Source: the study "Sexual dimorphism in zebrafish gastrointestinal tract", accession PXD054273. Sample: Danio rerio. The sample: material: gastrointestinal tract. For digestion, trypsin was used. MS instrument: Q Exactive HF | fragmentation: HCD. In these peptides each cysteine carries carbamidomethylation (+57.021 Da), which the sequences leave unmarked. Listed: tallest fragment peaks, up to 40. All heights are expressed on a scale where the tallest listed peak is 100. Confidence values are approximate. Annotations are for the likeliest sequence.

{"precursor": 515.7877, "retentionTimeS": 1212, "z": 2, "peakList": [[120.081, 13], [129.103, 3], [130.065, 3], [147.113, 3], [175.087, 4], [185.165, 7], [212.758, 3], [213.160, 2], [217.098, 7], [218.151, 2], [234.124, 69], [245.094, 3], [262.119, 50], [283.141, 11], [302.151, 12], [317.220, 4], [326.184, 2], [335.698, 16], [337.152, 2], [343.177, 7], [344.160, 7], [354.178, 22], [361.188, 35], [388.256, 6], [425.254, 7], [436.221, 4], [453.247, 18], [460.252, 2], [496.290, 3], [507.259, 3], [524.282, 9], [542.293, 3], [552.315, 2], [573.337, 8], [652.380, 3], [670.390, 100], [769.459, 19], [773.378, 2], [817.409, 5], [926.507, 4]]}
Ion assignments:
y1: 147.113
y2: 218.151
y3: 317.220
y4: 388.256
y6: 573.337
y7: 670.390
y7 2+: 335.698
y8: 769.459
b2: 262.119
b3: 361.188
y1-H2O: 129.103
b2-NH3: 245.094
b3-H2O: 343.177
b3-NH3: 344.160
a2: 234.124
int PGQ: 283.141
int PGQA: 354.178
int PGQAV: 453.247
int PGQAVA: 524.282
imm F: 120.081
Match: NFVPGQAVAK [99%]
Precursor error: +0.1 ppm
Explained intensity: 83%
Cleavages seen: 7 of 9
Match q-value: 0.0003
Protein match: Phospholipase B-like (plbd2, A2RV19)
Observed mass: 1029.561 Da
Stretches of unproven order: N1-F2, G5-Q6